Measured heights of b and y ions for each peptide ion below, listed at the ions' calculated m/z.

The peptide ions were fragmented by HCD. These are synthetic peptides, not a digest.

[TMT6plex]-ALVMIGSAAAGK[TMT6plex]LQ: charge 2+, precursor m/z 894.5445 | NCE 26
147.0764: 4.0 y1+; 301.2073: 21.0 b1+; 414.2914: 28.0 b2+; 513.3598: 49.0 b3+; 617.4184: 5.0 y3+
644.4003: 40.0 b4+; 674.4398: 21.0 y4+; 745.4769: 16.0 y5+; 757.4844: 53.0 b5+; 764.9679: 51.0 b12++
814.5058: 13.0 b6+; 816.5141: 21.0 y6+; 821.5099: 100.0 b13++; 887.5512: 16.0 y7+; 901.5378: 11.0 b7+
972.5750: 14.0 b8+; 974.5832: 11.0 y8+; 1031.6046: 48.0 y9+; 1043.6121: 12.0 b9+; 1114.6492: 10.0 b10+
1144.6887: 20.0 y10+; 1171.6707: 4.0 b11+; 1275.7292: 23.0 y11+; 1374.7976: 11.0 y12+; 1487.8817: 6.0 y13+

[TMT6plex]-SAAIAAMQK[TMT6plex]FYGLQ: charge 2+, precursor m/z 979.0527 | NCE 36
147.0764: 10.0 y1+; 260.1605: 3.0 y2+; 317.2022: 32.0 b1+; 388.2393: 46.0 b2+; 459.2765: 100.0 b3+
480.2453: 2.0 y4+; 572.3605: 66.0 b4+; 643.3976: 53.0 b5+; 665.8995: 64.0 b9++; 714.4348: 46.0 b6+
739.4337: 46.0 b10++; 820.9552: 34.0 y13++; 845.4752: 18.0 b7+; 849.4761: 61.0 b12++; 906.0181: 22.0 b13++
973.5338: 16.0 b8+; 984.5716: 15.0 y6+; 1112.6301: 9.0 y7+; 1243.6707: 11.0 y8+; 1314.7078: 11.0 y9+
1330.7917: 2.0 b9+; 1385.7449: 14.0 y10+; 1477.8601: 2.0 b10+; 1498.8290: 5.0 y11+; 1569.8661: 4.0 y12+
1640.9032: 2.0 y13+

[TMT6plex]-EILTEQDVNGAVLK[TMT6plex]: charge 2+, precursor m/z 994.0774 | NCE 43
359.2128: 100.0 b1+; 376.2757: 39.0 y1+; 472.2969: 50.0 b2+; 489.3598: 24.0 y2+; 585.3809: 32.0 b3+
686.4286: 16.0 b4+; 716.4868: 11.0 y5+; 815.4712: 18.0 b5+; 830.5297: 5.0 y6+; 929.5981: 5.0 y7+
943.5298: 4.0 b6+; 1058.5568: 21.0 b7+; 1328.6896: 6.0 b10+; 1399.7267: 5.0 b11+

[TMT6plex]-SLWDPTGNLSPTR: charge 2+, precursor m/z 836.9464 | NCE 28
175.1190: 6.0 y1+; 317.2022: 17.0 b1+; 373.2194: 6.0 y3+; 430.2863: 21.0 b2+; 460.2514: 4.0 y4+
573.3355: 1.0 y5+; 616.3656: 10.0 b3+; 731.3926: 100.0 b4+; 744.3999: 1.0 y7+; 942.5003: 59.0 y9+
1100.5574: 1.0 b8+; 1243.6066: 2.0 y11+

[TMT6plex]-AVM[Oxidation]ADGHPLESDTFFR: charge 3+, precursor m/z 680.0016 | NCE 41
175.1190: 52.6 y1+; 301.2073: 51.6 b1+; 322.1874: 8.4 y2+; 400.2757: 72.6 b2+; 464.2314: 12.6 b7++
469.2558: 9.5 y3+; 547.3112: 18.9 b3+; 556.2745: 3.2 y9++; 570.3035: 90.5 y4+; 618.3483: 7.4 b4+
624.8040: 1.1 y10++; 685.3304: 10.5 y5+; 733.3752: 31.6 b5+; 746.3468: 2.1 y13++; 772.3624: 48.4 y6+
790.3967: 34.7 b6+; 901.4050: 60.0 y7+; 927.4556: 5.3 b7+; 1014.4891: 48.4 y8+; 1111.5419: 100.0 y9+
1305.6222: 2.1 y11+